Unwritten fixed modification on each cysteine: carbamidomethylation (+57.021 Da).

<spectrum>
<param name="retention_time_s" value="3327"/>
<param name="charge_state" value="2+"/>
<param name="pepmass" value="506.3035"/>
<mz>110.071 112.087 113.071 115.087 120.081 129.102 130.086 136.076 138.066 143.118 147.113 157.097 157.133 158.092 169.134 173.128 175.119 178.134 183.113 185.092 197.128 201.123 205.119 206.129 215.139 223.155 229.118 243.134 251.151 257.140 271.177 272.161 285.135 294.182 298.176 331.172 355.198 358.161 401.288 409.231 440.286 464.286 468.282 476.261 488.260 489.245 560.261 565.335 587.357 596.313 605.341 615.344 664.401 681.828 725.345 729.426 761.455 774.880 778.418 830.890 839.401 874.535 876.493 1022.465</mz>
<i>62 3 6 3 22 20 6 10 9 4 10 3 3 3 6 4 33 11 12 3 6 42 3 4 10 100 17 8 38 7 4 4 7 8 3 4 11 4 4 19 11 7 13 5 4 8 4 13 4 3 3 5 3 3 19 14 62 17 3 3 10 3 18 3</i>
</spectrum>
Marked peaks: 110.071 is imm. H | 120.081 is imm. F | 129.102 is y1-H2O | 130.086 is y1-NH3 | 147.113 is y1 | 169.134 is int. PV-CO | 173.128 is int. VT-CO | 183.113 is int. VT-H2O | 197.128 is int. PV | 201.123 is int. VT | 223.155 is a2 | 251.151 is b2 | 272.161 is int. TGL | 294.182 is y2 | 298.176 is int. PVT | 355.198 is int. PVTG | 464.286 is y4 | 468.282 is int. PVTGL | 565.335 is y5 | 605.341 is b6 | 664.401 is y6 | 761.455 is y7 | 874.535 is y8
Best match: HIPVTGLFK, almost certain, 99%
Modified residues: none
Chemical formula: C49H78N12O11
Calculated mass: 1010.5913 Da
Matched intensity: 59%
Precursor neutral mass: 1010.592 Da
Residues whose order the peaks leave open: none

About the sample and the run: Protease: trypsin. The fragmentation method was HCD, and the measurements were made on Orbitrap Exploris 480.